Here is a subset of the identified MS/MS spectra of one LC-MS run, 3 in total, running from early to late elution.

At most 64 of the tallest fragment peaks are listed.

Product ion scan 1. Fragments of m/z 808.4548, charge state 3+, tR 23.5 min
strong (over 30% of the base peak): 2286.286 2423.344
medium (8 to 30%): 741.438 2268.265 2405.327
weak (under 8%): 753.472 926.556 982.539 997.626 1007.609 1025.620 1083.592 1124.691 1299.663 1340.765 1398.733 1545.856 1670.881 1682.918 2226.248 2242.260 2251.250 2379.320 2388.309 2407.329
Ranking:
1. TRRIVDGKVVSETNDTKVLRH (0.90)
Elemental formula: C102H179N35O33
Theoretical neutral mass: 2422.3405 Da
Explained intensity: 69%
Bond coverage: 8 of 20
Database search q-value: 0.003
Identified fragments: 2423.344 (parent); 741.438 (b6); 2268.265 (b20); 1682.918 (y15); 1670.881 (b15); 1299.663 (y11); 753.472 (y6); 1124.691 (b10); 1340.765 (b12); 1083.592 (y9); 1398.733 (y12); 926.556 (b8); 2251.250 (b20-NH3); 1025.620 (b9); 1007.609 (b9-H2O); 997.626 (a9); 982.539 (y8)

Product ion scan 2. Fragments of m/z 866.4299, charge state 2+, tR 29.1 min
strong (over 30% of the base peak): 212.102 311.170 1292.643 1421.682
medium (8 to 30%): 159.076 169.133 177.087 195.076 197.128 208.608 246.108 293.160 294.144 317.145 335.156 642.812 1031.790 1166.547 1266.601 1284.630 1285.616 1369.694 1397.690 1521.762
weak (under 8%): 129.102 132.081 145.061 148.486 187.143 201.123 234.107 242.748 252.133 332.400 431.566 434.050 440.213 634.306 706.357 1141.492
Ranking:
1. NPVEGSTDRQVTITGSA (0.90)
Elemental formula: C70H118N22O29
Theoretical neutral mass: 1730.8435 Da
Explained intensity: 78%
Bond coverage: 7 of 16
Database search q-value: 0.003
Identified fragments: 1421.682 (y14); 1292.643 (y13); 311.170 (b3); 212.102 (b2); 294.144 (b3-NH3); 1266.601 (b12-H2O); 159.076 (y2-H2O); 1397.690 (b13); 293.160 (b3-H2O); 195.076 (b2-NH3); 642.812 (b12^2); 177.087 (y2); 1166.547 (b11-NH3); 317.145 (y4-H2O); 335.156 (y4); 169.133 (PV-CO internal); 246.108 (GST internal); 197.128 (PV internal); 234.107 (y3); 145.061 (GS internal); 440.213 (b4); 201.123 (VT internal)

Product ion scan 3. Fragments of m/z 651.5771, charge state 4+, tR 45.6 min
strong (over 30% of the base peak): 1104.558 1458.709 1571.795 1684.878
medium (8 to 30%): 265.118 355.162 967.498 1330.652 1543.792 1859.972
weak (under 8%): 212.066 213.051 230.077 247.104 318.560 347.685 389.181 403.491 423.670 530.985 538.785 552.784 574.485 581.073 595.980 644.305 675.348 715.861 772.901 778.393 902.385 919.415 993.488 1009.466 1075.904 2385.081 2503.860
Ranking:
1. TGTYRQLFHPEQLITGKEDAANN (0.90)
Elemental formula: C113H175N33O38
Theoretical neutral mass: 2602.2776 Da
Explained intensity: 80%
Bond coverage: 9 of 22
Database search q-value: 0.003
Identified fragments: 1571.795 (b13); 1458.709 (b12); 1104.558 (b9); 1684.878 (b14); 1330.652 (b11); 355.162 (PEQ internal); 1543.792 (a13); 265.118 (TY internal); 967.498 (b8); 902.385 (y9-NH3); 230.077 (y2-NH3); 247.104 (y2); 552.784 (b9^2); 389.181 (y4); 919.415 (y9); 595.980 (b15^3)

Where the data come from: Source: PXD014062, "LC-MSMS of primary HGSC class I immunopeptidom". The sample was sourced from Homo sapiens. Sample details: material: ovarian tumor tissue; clinical group: high-grade serous ovarian carcinoma; extract: MHC class I immunoprecipitated peptides (W6/32). No protease was used to prepare these peptides. The spectra were recorded on Q Exactive HF.